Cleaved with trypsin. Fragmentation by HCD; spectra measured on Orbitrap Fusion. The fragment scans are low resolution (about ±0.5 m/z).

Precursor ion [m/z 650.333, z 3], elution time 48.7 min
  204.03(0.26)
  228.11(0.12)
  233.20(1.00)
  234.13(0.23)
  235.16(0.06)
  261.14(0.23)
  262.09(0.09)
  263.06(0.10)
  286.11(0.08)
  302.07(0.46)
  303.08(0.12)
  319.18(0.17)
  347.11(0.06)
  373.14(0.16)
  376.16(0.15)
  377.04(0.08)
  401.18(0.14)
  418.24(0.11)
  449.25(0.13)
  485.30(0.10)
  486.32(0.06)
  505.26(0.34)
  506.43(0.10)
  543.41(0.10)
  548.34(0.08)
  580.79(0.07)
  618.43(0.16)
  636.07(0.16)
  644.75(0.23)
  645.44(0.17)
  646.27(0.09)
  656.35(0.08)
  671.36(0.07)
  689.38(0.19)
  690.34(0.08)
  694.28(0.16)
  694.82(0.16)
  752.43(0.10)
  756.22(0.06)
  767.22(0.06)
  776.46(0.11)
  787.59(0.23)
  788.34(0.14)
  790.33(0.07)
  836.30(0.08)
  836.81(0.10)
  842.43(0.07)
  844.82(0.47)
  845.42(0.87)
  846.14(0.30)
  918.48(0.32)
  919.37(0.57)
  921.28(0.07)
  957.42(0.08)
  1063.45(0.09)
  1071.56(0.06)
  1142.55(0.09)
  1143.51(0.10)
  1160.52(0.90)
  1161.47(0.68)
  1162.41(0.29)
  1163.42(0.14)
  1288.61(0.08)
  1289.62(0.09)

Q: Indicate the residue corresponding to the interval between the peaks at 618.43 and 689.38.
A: Difference 70.95, in line with alanine (A) (residue mass 71.04).

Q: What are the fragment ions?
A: 233.20: a2+ | 1160.52: y12+ | 1161.47: y12+ iso1 | 919.37: y9+ | 844.82: y17++ | 302.07: y3-NH3+ | 505.26: y5+ | 918.48: y18++ | 204.03: y2+ | 261.14: b2+ | 787.59: y16++ | 689.38: y7+ | 319.18: y3+ | 618.43: y6+ | 694.28: y14++ | 376.16: b3+ | 401.18: y4-NH3+ | 418.24: y4+ | 506.43: y5+ iso1 | 1143.51: y12-NH3+ | 1063.45: y11+ | 1142.55: y12-H2O+ or b11-NH3+ | 1288.61: y13+ | 690.34: y7+ iso1 | 790.33: y8+ | 671.36: y7-H2O+

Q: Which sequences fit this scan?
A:
1) IFDADVKPSGETAISVDGK [99%]

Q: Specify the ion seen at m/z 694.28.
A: The ion y14++ accounts for m/z 694.28: the last 14 residues (VKPSGETAISVDGK), charge 2+.

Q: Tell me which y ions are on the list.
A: y2, y3, y4, y5, y6, y7, y8, y9, y11, y12, y13, y14, y16, y17 and y18.

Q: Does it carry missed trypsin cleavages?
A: It has none.